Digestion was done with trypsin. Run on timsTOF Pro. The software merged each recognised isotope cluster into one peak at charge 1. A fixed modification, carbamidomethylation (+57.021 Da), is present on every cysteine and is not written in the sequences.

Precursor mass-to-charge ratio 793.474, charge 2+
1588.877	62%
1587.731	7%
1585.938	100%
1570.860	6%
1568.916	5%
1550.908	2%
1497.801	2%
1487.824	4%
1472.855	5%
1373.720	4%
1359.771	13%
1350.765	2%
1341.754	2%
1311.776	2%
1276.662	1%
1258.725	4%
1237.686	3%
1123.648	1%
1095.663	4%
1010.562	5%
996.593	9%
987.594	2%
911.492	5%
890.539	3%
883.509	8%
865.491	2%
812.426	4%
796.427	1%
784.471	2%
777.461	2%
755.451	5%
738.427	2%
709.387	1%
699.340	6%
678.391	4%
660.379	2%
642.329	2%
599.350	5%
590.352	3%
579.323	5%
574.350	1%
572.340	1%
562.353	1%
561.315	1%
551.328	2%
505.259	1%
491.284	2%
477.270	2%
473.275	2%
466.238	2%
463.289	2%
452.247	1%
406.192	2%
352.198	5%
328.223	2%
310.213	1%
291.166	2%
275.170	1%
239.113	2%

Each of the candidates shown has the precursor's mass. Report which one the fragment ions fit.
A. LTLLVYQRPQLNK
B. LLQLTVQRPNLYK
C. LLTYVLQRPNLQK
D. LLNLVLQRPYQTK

Select C (LLTYVLQRPNLQK).

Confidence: 99%
What each peak is: y2 275.170 | b3-H2O 310.213 | b3 328.223 | a4 463.289 | b4-H2O 473.275 | internal LTYV 477.270 | b4 491.284 | b5-H2O 572.340 | b5 590.352 | y5 599.350 | y6-NH3 738.427 | y6 755.451 | precursor-H2O 2+ 784.471 | y7 883.509 | b8 987.594 | y8 996.593 | y9 1095.663 | y10 1258.725 | b11 1311.776 | y11-H2O 1341.754 | y11 1359.771 | y12 1472.855 | precursor 1585.938